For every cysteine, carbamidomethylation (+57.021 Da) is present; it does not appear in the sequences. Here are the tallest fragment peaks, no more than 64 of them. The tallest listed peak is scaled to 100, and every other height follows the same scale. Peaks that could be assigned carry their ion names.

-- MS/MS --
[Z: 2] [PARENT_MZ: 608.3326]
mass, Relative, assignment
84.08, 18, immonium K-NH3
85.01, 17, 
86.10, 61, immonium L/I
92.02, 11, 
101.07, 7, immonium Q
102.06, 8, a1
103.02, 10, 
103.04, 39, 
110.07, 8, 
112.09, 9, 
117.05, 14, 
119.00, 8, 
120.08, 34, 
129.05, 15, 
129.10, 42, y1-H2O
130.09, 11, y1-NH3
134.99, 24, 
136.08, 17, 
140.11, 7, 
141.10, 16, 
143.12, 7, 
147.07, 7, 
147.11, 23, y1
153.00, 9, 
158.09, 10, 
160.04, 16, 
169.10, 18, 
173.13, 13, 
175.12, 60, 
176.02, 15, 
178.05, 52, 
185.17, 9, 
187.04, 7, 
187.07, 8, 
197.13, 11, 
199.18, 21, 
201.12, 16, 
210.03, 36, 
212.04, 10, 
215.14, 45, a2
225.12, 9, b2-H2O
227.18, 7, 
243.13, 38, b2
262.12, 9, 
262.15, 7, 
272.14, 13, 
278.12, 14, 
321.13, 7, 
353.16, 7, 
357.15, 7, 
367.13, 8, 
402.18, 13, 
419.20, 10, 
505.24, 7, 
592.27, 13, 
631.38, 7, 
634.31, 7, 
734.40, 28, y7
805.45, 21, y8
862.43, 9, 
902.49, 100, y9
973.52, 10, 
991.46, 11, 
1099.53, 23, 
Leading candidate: ELAPASSLATQK (confidence 0.90)
Modifications: none
Chemical formula: C52H90N14O19
Theoretical neutral mass: 1214.6507 Da
Backbone bonds with an ion: 5 of 11
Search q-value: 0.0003
Protein's organism: Saccharomyces cerevisiae

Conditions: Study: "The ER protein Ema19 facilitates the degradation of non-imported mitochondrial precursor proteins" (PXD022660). Species listed for the study: Chlamydomonas reinhardtii and Saccharomyces cerevisiae. Sample details: material: cell lysate; medium: full medium with 2% glucose; extract: GFP-Trap co-immunoprecipitation, on-bead tryptic digest. The peptides result from digestion with trypsin. Acquisition was done on Q Exactive HF. Where isotope peaks gave a fragment's charge, it was converted to its singly charged m/z.